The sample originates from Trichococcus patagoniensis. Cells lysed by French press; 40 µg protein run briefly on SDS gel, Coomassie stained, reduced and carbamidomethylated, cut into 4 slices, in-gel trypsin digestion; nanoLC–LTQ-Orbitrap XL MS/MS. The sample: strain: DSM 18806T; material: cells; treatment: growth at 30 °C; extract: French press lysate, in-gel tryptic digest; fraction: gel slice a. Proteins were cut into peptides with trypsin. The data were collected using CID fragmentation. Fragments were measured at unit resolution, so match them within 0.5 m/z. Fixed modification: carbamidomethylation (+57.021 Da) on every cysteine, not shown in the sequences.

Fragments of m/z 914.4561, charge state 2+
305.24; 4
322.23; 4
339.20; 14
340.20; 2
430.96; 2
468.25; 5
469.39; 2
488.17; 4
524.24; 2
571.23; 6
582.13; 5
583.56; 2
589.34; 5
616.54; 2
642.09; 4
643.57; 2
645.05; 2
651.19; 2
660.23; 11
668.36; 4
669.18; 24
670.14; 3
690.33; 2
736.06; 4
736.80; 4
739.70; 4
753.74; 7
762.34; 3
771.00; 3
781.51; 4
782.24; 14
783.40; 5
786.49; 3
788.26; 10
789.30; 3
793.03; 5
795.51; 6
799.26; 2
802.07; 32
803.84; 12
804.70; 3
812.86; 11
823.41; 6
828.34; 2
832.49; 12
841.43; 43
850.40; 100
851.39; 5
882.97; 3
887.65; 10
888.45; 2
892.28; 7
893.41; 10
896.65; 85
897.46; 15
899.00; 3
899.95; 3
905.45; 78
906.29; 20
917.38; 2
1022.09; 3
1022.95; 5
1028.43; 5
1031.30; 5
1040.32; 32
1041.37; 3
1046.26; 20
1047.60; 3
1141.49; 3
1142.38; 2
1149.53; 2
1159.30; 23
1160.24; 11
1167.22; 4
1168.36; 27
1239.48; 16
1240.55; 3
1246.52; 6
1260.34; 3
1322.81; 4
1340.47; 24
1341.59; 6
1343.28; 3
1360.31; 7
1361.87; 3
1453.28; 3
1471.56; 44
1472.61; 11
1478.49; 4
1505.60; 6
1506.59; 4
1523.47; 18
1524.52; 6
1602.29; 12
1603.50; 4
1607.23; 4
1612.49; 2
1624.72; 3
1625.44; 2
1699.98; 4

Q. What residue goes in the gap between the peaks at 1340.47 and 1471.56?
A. Observed difference: 131.09. Matching residue: methionine (M). Residue mass: 131.04.

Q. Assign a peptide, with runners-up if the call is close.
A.
* KPMMTAKEEISNYTGK	99%

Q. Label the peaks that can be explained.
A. b(4) = 488.17, y(5) = 582.13, b(6)-H2O = 642.09, y(6)-H2O = 651.19, b(6) = 660.23, y(6) = 669.18, y(6) iso1 = 670.14, y(7) = 782.24, y(7) iso1 = 783.40, b(7) = 788.26, b(7) iso1 = 789.30, y(14)++ = 802.07, b(14)-H2O++ = 803.84, b(14)++ = 812.86, b(15)++ or y(15)-H2O++ = 841.43, y(15)++ = 850.40, precursor-H2O++ = 905.45, b(8) = 917.38, y(9) = 1040.32, y(9) iso1 = 1041.37, b(9) = 1046.26, b(10)-H2O = 1141.49, b(10) = 1159.30, b(10) iso1 = 1160.24, y(10) = 1168.36, y(11) = 1239.48, y(11) iso1 = 1240.55, b(11) = 1246.52, y(12) = 1340.47, y(12) iso1 = 1341.59, y(13) = 1471.56, y(13) iso1 = 1472.61, b(13)-H2O = 1505.60, b(13) = 1523.47, b(13) iso1 = 1524.52, b(14) = 1624.72

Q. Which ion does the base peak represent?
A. The ion y(15)++ accounts for m/z 850.40: the last 15 residues (PMMTAKEEISNYTGK), charge 2+.

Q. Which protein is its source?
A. Aldehyde-alcohol dehydrogenase (C8U37_1337, A0A2T5I843), residues 12 to 27.

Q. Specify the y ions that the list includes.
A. y5, y6, y7, y9, y10, y11, y12, y13, y14 and y15.

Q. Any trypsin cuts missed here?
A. It contains 1, located after K7.